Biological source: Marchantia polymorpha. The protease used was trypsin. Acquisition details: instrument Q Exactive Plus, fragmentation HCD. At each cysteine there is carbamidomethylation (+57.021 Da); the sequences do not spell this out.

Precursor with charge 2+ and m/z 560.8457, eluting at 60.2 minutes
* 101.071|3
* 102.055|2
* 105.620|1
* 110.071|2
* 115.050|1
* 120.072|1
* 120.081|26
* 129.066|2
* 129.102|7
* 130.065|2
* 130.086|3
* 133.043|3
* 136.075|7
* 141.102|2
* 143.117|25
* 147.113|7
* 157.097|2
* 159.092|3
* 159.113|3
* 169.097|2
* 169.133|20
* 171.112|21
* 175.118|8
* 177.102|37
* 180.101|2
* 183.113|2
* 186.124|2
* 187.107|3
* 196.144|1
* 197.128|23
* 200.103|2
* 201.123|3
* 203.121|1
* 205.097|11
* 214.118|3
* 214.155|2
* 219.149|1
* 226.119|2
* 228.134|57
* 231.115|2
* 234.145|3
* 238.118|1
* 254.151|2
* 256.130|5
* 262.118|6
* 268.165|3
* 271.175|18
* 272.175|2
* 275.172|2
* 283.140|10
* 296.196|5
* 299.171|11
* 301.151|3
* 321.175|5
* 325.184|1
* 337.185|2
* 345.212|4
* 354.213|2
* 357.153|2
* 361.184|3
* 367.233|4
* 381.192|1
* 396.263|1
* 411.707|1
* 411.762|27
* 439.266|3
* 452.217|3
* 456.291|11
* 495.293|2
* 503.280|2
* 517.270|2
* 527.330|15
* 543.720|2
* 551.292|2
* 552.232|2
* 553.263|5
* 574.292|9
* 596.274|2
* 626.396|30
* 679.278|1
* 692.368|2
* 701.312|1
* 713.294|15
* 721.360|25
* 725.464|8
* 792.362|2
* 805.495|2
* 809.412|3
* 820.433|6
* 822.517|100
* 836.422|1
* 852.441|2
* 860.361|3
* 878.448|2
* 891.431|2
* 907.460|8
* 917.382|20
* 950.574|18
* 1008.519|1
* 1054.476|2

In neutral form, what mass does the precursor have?
1119.677 Da, the result of (m/z minus 1.00728) times 2.

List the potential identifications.
AVGAPVVAPIAR (99%)

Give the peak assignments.
101.071 (internal GA-CO), 129.066 (internal GA), 129.102 (internal VG-CO), 141.102 (internal AP-CO), 143.117 (a2), 157.097 (internal VG), 169.097 (internal AP), 169.133 (internal PV-CO), 171.112 (b2), 175.118 (y1), 197.128 (internal PV), 226.119 (internal GAP), 228.134 (b3), 268.165 (internal APV), 271.175 (a4), 296.196 (internal PVV), 299.171 (b4), 325.184 (internal VGAP), 367.233 (internal APVV), 411.762 (y8²⁺), 439.266 (y4-NH3), 456.291 (y4), 495.293 (b6), 527.330 (y5), 626.396 (y6), 725.464 (y7), 805.495 (y8-NH3), 822.517 (y8), 950.574 (y10)

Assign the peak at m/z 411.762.
For m/z 411.762, the assignment is y8²⁺: the last 8 residues (PVVAPIAR), charge 2+.

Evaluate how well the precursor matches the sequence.
The calculated value is m/z 560.8455, and the resulting error is +0.4 ppm.

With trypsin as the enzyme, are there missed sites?
No.

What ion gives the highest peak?
The ion at m/z 822.517 is y8, corresponding to the last 8 residues (PVVAPIAR), charge 1+.